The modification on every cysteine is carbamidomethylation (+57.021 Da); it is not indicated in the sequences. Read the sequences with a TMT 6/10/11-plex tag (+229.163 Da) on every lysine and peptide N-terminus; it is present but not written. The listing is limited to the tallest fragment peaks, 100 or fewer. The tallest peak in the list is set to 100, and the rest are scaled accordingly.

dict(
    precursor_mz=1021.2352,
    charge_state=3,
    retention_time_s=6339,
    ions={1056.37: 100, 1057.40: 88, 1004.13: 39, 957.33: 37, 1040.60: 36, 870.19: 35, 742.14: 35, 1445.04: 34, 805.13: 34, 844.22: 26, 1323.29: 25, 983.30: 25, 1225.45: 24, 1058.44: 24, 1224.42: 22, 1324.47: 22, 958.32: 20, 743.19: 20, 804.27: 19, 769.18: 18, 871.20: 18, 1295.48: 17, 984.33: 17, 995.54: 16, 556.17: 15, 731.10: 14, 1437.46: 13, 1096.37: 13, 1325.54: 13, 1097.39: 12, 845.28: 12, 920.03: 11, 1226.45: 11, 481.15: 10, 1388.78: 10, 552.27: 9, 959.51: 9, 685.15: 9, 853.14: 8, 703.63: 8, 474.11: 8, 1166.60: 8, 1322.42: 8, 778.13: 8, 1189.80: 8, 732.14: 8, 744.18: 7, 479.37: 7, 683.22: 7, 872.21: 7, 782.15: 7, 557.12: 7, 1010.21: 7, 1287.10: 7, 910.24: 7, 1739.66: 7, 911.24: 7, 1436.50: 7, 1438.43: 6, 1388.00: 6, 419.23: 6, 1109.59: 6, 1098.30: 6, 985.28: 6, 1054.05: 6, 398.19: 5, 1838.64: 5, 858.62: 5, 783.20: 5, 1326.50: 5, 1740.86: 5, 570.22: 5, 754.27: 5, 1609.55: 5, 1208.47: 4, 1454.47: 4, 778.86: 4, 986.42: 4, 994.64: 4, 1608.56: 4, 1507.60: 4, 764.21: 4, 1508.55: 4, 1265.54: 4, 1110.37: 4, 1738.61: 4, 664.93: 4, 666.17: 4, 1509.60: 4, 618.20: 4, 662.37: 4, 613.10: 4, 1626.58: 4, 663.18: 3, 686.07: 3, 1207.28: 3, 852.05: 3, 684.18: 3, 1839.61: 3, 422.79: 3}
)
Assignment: EDGSIIIVPATQTAIVQLLQGEHMLR (99%)
Mods: only the fixed ones; Formula: C132[13C]4H230N35[15N]O41S; Bond coverage: 15 of 25; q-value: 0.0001; Precursor neutral mass: 3060.684 Da
Explained peaks: 556.17: y4 | 685.15: y5 | 742.14: y6 | 870.19: y7 | 983.30: y8 | 1096.37: y9 | 1224.42: y10 | 1507.60: y13 | 754.27: y13++ | 805.13: y14++ | 1109.59: y20++ | 474.11: b2 | 618.20: b4 | 731.10: b5 | 844.22: b6 | 957.33: b7 | 1056.37: b8 | 853.14: y7-NH3 | 804.27: b14-H2O++ | 769.18: b13-H2O++ or b13-NH3++ | 557.12: y4 13C | 686.07: y5 13C | 732.14: b5 13C | 743.19: y6 13C | 845.28: b6 13C | 871.20: y7 13C | 958.32: b7 13C | 984.33: y8 13C | 1508.55: y13 13C

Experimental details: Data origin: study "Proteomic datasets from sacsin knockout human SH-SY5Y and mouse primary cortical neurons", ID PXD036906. Derived from Mus musculus. Protein cleavage by trypsin. The spectra were recorded with CID fragmentation. Fragments were measured at unit resolution, so match them within 0.5 m/z.